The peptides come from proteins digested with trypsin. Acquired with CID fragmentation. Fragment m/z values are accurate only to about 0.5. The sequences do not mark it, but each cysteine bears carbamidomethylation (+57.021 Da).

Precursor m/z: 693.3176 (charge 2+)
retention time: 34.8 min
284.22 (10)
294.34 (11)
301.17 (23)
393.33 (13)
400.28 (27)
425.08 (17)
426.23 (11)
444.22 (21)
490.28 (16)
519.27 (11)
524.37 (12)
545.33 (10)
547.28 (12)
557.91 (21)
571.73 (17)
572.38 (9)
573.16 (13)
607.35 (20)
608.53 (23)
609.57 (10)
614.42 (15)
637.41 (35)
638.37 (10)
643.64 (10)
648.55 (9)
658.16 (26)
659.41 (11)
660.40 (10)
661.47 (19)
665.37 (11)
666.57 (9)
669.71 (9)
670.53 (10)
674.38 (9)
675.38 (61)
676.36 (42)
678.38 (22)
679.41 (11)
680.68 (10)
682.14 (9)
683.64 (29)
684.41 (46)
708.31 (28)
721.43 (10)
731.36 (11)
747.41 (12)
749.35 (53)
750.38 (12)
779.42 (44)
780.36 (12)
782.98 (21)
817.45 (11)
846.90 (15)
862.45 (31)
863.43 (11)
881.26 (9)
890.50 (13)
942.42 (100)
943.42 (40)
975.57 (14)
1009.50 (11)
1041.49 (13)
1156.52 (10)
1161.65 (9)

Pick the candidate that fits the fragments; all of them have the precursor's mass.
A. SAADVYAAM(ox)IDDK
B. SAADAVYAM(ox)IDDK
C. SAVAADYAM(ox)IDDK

Option: A; peptide: SAADVYAAM(ox)IDDK. Matched b and y fragment ions: 13 for A, 9 for B and 8 for C.

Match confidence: very high, 99%
Peaks accounted for:
m/z 490.28: y4
m/z 637.41: y5
m/z 708.31: y6
m/z 779.42: y7
m/z 942.42: y8
m/z 1041.49: y9
m/z 1156.52: y10
m/z 614.42: y11²⁺
m/z 444.22: b5
m/z 607.35: b6
m/z 678.38: b7
m/z 749.35: b8
m/z 1009.50: b10
m/z 731.36: b8-H2O
m/z 684.41: precursor-H2O²⁺
m/z 638.37: y5 iso1
m/z 679.41: b7 iso1
m/z 750.38: b8 iso1
m/z 780.36: y7 iso1
m/z 943.42: y8 iso1